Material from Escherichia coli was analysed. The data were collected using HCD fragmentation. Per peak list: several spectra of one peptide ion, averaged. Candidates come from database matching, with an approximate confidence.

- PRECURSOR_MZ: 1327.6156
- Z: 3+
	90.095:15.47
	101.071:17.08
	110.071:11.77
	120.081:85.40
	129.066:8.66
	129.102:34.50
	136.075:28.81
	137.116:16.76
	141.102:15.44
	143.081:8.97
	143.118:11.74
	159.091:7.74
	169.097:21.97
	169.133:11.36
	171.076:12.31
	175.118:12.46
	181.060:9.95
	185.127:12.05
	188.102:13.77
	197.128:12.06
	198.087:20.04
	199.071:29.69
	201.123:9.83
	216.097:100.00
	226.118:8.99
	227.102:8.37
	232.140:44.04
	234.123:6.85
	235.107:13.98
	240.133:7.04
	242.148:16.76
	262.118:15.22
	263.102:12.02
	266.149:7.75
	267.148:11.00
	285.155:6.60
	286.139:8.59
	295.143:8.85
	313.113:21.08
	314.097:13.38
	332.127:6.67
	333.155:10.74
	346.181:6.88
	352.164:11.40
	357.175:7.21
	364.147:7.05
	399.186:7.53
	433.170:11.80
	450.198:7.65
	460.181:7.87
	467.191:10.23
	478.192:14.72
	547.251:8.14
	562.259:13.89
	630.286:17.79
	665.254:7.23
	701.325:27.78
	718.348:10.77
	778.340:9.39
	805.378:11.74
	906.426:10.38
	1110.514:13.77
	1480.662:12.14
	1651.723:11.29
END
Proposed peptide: NTDFFGLVDGLNFAVQYQGKN[+0.9840]GNPSGEGFTSGVTNN[+0.9840]GR (prob. 60%); NTDFFGLVDGLN[+0.9840]FAVQYQGKNGNPSGEGFTSGVTNN[+0.9840]GR (prob. 15%); NTDFFGLVDGLNFAVQYQGKN[+0.9840]GNPSGEGFTSGVTN[+0.9840]NGR (prob. 10%)
Fragment annotation, assuming the first:
mz,ion
101.07,Q immonium
120.08,F immonium
136.08,Y immonium
175.12,y1
188.10,a2
198.09,b2-H2O
199.07,b2-NH3
201.12,internal VT
216.10,b2
232.14,y2
234.12,internal NF-CO
235.11,internal DF-CO
262.12,internal NF
263.10,internal DF
267.15,internal FF-CO
285.16,internal GLN
286.14,internal DGL
295.14,internal FF
313.11,b3-H2O
314.10,b3-NH3
333.16,internal NFA
352.16,internal FFG
364.15,internal TDF
450.20,a4
460.18,b4-H2O
467.19,internal DFFG
478.19,b4
547.25,y11-NH3²⁺
562.26,y5
665.25,b6-NH3
701.33,y7-NH3
718.35,y7
778.34,b7-NH3
805.38,y8
906.43,y9
1110.51,y11
1480.66,y15
1651.72,y17